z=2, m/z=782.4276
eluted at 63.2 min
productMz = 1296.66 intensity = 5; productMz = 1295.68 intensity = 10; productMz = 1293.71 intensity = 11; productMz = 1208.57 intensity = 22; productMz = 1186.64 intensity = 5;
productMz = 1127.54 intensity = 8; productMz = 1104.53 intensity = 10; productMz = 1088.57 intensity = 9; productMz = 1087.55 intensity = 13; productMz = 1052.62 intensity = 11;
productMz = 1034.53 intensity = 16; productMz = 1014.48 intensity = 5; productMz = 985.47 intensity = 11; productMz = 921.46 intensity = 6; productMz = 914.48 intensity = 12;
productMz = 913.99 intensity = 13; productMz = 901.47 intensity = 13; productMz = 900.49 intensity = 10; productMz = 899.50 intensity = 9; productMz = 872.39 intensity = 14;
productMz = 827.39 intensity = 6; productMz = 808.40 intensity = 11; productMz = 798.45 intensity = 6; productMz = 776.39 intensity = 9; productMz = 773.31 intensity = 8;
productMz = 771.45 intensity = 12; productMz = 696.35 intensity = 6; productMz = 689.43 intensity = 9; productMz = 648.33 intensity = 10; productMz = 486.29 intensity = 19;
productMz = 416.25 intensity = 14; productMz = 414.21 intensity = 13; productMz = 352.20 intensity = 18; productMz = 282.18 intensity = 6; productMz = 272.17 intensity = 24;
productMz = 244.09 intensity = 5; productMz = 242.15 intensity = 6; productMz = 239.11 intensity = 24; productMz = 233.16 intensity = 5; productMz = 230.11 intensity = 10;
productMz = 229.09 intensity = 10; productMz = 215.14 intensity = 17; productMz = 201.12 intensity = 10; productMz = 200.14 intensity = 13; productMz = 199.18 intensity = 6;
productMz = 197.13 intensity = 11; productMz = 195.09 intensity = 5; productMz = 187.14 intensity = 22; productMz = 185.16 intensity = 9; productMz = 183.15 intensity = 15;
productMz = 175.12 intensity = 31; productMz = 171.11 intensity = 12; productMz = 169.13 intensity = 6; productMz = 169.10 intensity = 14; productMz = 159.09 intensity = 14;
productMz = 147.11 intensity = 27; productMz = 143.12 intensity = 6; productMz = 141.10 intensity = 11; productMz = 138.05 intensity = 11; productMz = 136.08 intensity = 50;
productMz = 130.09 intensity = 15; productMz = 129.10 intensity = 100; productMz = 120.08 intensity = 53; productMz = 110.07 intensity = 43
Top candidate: TIYSSLQLQQLNR
Posterior probability: 0.99
Error: -0.6 ppm
Matched intensity: 19%
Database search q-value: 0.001
Observed mass: 1562.841 Da
Peak assignments:
productMz = 1296.66 intensity = 5 assignment = n/a; productMz = 1295.68 intensity = 10 assignment = n/a; productMz = 1293.71 intensity = 11 assignment = n/a; productMz = 1208.57 intensity = 22 assignment = n/a; productMz = 1186.64 intensity = 5 assignment = y10;
productMz = 1127.54 intensity = 8 assignment = n/a; productMz = 1104.53 intensity = 10 assignment = n/a; productMz = 1088.57 intensity = 9 assignment = n/a; productMz = 1087.55 intensity = 13 assignment = n/a; productMz = 1052.62 intensity = 11 assignment = n/a;
productMz = 1034.53 intensity = 16 assignment = b9; productMz = 1014.48 intensity = 5 assignment = n/a; productMz = 985.47 intensity = 11 assignment = n/a; productMz = 921.46 intensity = 6 assignment = n/a; productMz = 914.48 intensity = 12 assignment = n/a;
productMz = 913.99 intensity = 13 assignment = n/a; productMz = 901.47 intensity = 13 assignment = n/a; productMz = 900.49 intensity = 10 assignment = n/a; productMz = 899.50 intensity = 9 assignment = y7; productMz = 872.39 intensity = 14 assignment = n/a;
productMz = 827.39 intensity = 6 assignment = n/a; productMz = 808.40 intensity = 11 assignment = n/a; productMz = 798.45 intensity = 6 assignment = n/a; productMz = 776.39 intensity = 9 assignment = b7-NH3; productMz = 773.31 intensity = 8 assignment = n/a;
productMz = 771.45 intensity = 12 assignment = y6; productMz = 696.35 intensity = 6 assignment = n/a; productMz = 689.43 intensity = 9 assignment = n/a; productMz = 648.33 intensity = 10 assignment = n/a; productMz = 486.29 intensity = 19 assignment = n/a;
productMz = 416.25 intensity = 14 assignment = n/a; productMz = 414.21 intensity = 13 assignment = n/a; productMz = 352.20 intensity = 18 assignment = n/a; productMz = 282.18 intensity = 6 assignment = n/a; productMz = 272.17 intensity = 24 assignment = n/a;
productMz = 244.09 intensity = 5 assignment = n/a; productMz = 242.15 intensity = 6 assignment = n/a; productMz = 239.11 intensity = 24 assignment = n/a; productMz = 233.16 intensity = 5 assignment = n/a; productMz = 230.11 intensity = 10 assignment = n/a;
productMz = 229.09 intensity = 10 assignment = n/a; productMz = 215.14 intensity = 17 assignment = b2; productMz = 201.12 intensity = 10 assignment = n/a; productMz = 200.14 intensity = 13 assignment = n/a; productMz = 199.18 intensity = 6 assignment = n/a;
productMz = 197.13 intensity = 11 assignment = b2-H2O; productMz = 195.09 intensity = 5 assignment = n/a; productMz = 187.14 intensity = 22 assignment = a2; productMz = 185.16 intensity = 9 assignment = n/a; productMz = 183.15 intensity = 15 assignment = n/a;
productMz = 175.12 intensity = 31 assignment = y1; productMz = 171.11 intensity = 12 assignment = n/a; productMz = 169.13 intensity = 6 assignment = n/a; productMz = 169.10 intensity = 14 assignment = n/a; productMz = 159.09 intensity = 14 assignment = n/a;
productMz = 147.11 intensity = 27 assignment = n/a; productMz = 143.12 intensity = 6 assignment = n/a; productMz = 141.10 intensity = 11 assignment = n/a; productMz = 138.05 intensity = 11 assignment = n/a; productMz = 136.08 intensity = 50 assignment = imm Y;
productMz = 130.09 intensity = 15 assignment = n/a; productMz = 129.10 intensity = 100 assignment = n/a; productMz = 120.08 intensity = 53 assignment = n/a; productMz = 110.07 intensity = 43 assignment = n/a

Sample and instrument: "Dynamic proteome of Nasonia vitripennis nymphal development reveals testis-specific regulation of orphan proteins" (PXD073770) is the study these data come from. Sample species: Nasonia vitripennis. Protease for the digest: trypsin. Data acquired on Q Exactive HF.